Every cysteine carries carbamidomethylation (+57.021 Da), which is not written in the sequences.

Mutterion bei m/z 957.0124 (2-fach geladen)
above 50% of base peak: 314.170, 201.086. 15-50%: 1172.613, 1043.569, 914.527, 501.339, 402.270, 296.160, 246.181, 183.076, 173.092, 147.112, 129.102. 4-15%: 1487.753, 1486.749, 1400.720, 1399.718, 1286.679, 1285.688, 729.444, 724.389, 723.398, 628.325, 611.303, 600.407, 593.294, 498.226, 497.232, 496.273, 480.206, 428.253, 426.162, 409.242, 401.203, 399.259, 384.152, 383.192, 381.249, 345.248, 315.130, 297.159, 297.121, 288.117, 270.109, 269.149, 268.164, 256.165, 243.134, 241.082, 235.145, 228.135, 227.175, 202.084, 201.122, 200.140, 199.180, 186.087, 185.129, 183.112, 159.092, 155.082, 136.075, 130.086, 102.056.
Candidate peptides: {"EALLSNLEEGQEVVGVVK": "very high"}
Explained intensity: 78%; Bond coverage: 13 of 17; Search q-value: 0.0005; Observed mass: 1912.010 Da; Order not fixed by the main ion series: E1-A2, L4-N6, G10-Q11
Peak annotations:
* 102.056 = a1
* 129.102 = y1-H2O
* 130.086 = y1-NH3
* 147.112 = y1
* 173.092 = a2
* 183.076 = b2-H2O
* 183.112 = int. LS-H2O
* 185.129 = int. AL
* 186.087 = int. GQ
* 199.180 = int. LL-CO
* 200.140 = int. NL-CO
* 201.086 = b2
* 201.122 = int. LS
* 202.084 = int. SN
* 227.175 = int. LL
* 228.135 = int. NL
* 243.134 = int. LE
* 246.181 = y2
* 256.165 = int. VVG
* 296.160 = b3-H2O
* 297.121 = int. EGQ-H2O
* 314.170 = b3
* 315.130 = int. EGQ
* 345.248 = y3
* 402.270 = y4
* 409.242 = b4-H2O
* 496.273 = b5-H2O
* 501.339 = y5
* 600.407 = y6
* 611.303 = b6-NH3
* 628.325 = b6
* 723.398 = b7-H2O
* 724.389 = b7-NH3
* 729.444 = y7
* 914.527 = y9
* 1043.569 = y10
* 1172.613 = y11
* 1285.688 = y12

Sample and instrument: Enzymatic digestion was performed using trypsin. Tandem mass spectra were obtained on Q Exactive by means of HCD fragmentation.